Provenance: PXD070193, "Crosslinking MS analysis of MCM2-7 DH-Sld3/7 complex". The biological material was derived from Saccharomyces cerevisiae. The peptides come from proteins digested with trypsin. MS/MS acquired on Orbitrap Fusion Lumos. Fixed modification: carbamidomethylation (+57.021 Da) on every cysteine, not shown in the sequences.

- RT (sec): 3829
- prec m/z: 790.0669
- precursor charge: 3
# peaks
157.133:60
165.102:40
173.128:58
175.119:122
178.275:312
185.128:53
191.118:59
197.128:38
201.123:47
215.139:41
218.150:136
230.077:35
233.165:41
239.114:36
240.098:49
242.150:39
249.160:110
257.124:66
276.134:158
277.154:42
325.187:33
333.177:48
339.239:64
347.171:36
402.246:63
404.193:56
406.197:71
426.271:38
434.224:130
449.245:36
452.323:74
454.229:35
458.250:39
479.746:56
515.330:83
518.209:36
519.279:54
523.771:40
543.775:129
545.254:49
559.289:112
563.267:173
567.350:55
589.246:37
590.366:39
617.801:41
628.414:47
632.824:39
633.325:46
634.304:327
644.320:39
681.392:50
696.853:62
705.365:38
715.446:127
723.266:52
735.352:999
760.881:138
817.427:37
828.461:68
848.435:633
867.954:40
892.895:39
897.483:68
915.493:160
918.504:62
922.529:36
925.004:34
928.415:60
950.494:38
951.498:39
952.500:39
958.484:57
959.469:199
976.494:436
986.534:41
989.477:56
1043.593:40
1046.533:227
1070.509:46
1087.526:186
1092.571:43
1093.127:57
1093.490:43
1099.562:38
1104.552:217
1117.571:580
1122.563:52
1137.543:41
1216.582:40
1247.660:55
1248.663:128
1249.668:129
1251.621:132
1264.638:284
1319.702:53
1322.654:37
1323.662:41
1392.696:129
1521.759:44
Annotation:
735.352 y7+
848.435 y8+
1117.571 b10+
976.494 y9+
634.304 y6+
1264.638 b11+
1046.533 b9+
1104.552 y10+
959.469 y9-NH3+
1087.526 y10-NH3+
563.267 y5+
915.493 b8+
276.134 int(FQ)
760.881 b13++
218.150 y2+
1251.621 y11+
434.224 y4+
543.775 y10-H2O++
1392.696 b12+
559.289 b10++
452.323 b4+
828.461 b7+
897.483 b8-H2O+
257.124 int(QQ)
339.239 b3+
696.853 b12++
958.484 y9-H2O+
479.746 y9-H2O++
404.193 int(FQQ)
567.350 b5+
681.392 b6+
545.254 y5-H2O+
333.177 y3+
201.123 y2-NH3+
633.325 b11++ 13C
215.139 int(IT)
1323.662 y12+ 13C
617.801 y11-NH3++
867.954 b15++
523.771 b9++
242.150 int(QI)
458.250 b8++
632.824 b11++
1099.562 b10-H2O+
197.128 int(IT-H2O)
817.427 b14++
1322.654 y12+
449.245 b8-H2O++
347.171 int(AFQ)
230.077 int(N[Deamidated]N)
Peptide call: KPILN[Deamidated]NFSMAFQQITAETDAK
Posterior probability: 0.90
Close rivals: KPILNN[Deamidated]FSMAFQQITAETDAK (0.05)
Modifications: deamidation on N5; Theoretical neutral mass: 2367.1780 Da; Precursor error: +0.3 ppm; Matched intensity: 70%; Backbone bonds with an ion: 17 of 20; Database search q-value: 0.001; Protein match: Cell division control protein 45 (CDC45, Q08032); Residues: 599-619; Measured neutral mass: 2367.179 Da; Residues the ladder does not order: K1-I3, A20-K21